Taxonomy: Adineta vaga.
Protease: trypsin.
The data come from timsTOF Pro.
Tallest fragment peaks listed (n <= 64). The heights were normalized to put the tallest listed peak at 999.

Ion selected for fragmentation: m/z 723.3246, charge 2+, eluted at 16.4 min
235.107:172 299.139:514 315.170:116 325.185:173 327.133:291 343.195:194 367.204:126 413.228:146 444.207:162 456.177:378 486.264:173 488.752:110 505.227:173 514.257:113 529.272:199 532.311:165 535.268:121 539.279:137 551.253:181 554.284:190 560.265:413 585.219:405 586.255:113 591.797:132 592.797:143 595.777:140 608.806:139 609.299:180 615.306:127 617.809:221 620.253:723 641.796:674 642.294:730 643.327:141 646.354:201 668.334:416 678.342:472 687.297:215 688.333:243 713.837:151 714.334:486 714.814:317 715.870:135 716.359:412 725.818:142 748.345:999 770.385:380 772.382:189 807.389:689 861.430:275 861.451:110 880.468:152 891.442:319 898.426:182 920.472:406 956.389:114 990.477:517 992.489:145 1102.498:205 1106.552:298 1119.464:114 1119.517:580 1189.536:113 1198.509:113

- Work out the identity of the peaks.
  y4 (505.227); y5 (620.253); y6 (748.345); y7 (861.430); y8 (990.477); y9 (1119.517); y9^2 (560.265); y10^2 (641.796); b2 (327.133); b3 (456.177); b4 (585.219); y9-NH3 (1102.498); y9-H2O^2 (551.253); a2 (299.139); p-NH3^2 (714.814); y10^2+i (642.294)

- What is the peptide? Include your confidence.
  YYEEIKDENDK (prob. 99%)

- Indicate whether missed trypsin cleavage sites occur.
  Yes, 1; the enzyme did not cut after K6.

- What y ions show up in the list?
  y4, y5, y6, y7, y8, y9 and y10.

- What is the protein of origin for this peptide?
  EF-hand domain-containing protein (EDS130_LOCUS4594, A0A813SH05, Adineta ricciae), residues 58 to 68; it is shared, with other genes numbering 1.